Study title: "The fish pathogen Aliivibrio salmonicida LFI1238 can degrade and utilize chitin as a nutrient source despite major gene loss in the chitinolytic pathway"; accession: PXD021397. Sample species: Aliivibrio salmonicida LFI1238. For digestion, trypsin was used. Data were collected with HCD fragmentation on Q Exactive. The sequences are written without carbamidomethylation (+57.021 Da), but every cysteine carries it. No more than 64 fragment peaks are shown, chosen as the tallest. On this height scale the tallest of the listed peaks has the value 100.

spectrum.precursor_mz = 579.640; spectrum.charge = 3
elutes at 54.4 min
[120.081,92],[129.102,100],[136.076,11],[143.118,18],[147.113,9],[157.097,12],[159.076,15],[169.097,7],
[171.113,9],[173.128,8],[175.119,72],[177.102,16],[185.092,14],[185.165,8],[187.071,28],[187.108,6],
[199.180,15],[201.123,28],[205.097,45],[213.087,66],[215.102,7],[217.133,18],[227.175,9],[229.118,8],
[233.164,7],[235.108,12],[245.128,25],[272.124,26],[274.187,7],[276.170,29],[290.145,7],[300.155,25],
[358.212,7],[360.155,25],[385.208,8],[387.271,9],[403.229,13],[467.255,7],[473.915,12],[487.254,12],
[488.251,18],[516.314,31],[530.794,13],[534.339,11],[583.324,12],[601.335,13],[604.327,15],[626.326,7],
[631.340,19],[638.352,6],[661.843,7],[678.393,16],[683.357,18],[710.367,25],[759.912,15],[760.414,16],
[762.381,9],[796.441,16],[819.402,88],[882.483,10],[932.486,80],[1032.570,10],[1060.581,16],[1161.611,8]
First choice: FGIPDFKLGMDIIDR
Confidence in the match: 0.99
PTMs: none | Elemental formula: C80H125N19O22S | Calculated mass: 1735.8967 Da | Share of listed intensity explained: 61% | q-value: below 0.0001 | From protein: Glutamate synthase, small subunit (VSAL_I2563, B6EKZ5) | Residues the ladder does not order: F1-G2
Assignments: 175.119 y1; 290.145 y2; 403.229 y3; 516.314 y4; 631.340 y5; 762.381 y6; 819.402 y7; 932.486 y8; 1060.581 y9; 530.794 y9^2+; 604.327 y10^2+; 661.843 y11^2+; 710.367 y12^2+; 473.915 y12^3+; 205.097 b2; 177.102 a2; 143.118 internal-GI-CO; 171.113 internal-GI; 185.092 internal-PD-CO; 199.180 internal-II-CO; 201.123 internal-DI-CO; 213.087 internal-PD; 227.175 internal-II; 229.118 internal-DI; 276.170 internal-FK; 360.155 internal-PDF; 488.251 internal-PDFK; 601.335 internal-PDFKL; 120.081 imm. F
Likely co-fragmented peptide: DALLGVDIPFIEVHLSNVHAR (4+), giving 187.071 b2; 300.155 b3; 683.357 y6; 796.441 y7; 1032.570 y9; 1161.611 y10